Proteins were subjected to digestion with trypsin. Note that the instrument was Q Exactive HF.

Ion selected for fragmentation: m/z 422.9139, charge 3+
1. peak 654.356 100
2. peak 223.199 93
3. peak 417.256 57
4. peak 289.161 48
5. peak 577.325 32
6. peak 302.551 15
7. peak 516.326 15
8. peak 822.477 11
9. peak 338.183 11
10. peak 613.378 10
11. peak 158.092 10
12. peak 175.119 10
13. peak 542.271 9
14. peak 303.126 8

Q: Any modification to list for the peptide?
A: Nope.

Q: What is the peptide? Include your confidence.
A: ITREPGPVKGGR
Reliability: 99%
Could also be: -

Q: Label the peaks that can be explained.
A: 158.092 (y1-17), 175.119 (y1), 289.161 (y3), 417.256 (y4), 516.326 (y5), 577.325 (y11^2), 613.378 (y6), 654.356 (b6)

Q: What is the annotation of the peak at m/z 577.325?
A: The peak at m/z 577.325 belongs to y11^2, i.e. the last 11 residues (TREPGPVKGGR), charge 2+.

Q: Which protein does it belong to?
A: Lactoylglutathione lyase (KK1_016150, A0A151T3M1), residues 184 to 195.

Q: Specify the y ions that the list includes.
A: y1, y3, y4, y5, y6 and y11.

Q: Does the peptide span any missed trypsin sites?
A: 2, located after R3 and K9.